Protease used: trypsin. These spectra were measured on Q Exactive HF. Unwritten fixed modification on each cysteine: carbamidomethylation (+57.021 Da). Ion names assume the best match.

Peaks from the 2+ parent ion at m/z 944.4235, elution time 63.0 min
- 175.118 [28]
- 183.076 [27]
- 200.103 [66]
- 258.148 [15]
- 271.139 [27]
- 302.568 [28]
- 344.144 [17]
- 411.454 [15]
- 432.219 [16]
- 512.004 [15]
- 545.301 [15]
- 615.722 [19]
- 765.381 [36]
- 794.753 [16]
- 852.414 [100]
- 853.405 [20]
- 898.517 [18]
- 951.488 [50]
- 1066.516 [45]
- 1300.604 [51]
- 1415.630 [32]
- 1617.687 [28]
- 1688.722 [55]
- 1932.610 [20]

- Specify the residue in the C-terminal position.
  Arginine [R].

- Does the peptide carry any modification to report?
  Nope.

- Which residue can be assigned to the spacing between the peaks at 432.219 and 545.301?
  The difference is 113.082, which corresponds to leucine or isoleucine (L/I), residue mass 113.084.

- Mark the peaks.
  y1 +R 175.118; y3 +QE 432.219; y4 +L 545.301; y6 +GY 765.381; y7 +S 852.414; y8 +V 951.488; y9 +D 1066.516; y11 +SF 1300.604; y12 +D 1415.630; y14 +SD 1617.687; y15 +A 1688.722; b2 +AQ 200.103; b3 +A 271.139; b2-NH3 183.076

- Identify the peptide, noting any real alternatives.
  1. AQASDDSFDVSGYLQER, 0.99

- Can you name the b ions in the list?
  b2 and b3.

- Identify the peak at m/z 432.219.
  The ion y3 gives the peak at m/z 432.219; it corresponds to the last 3 residues (QER), charge 1+.

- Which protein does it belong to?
  Fatty acid synthase subunit alpha (ASPBRDRAFT_205359, A0A1L9UUG5), residues 1452 to 1468.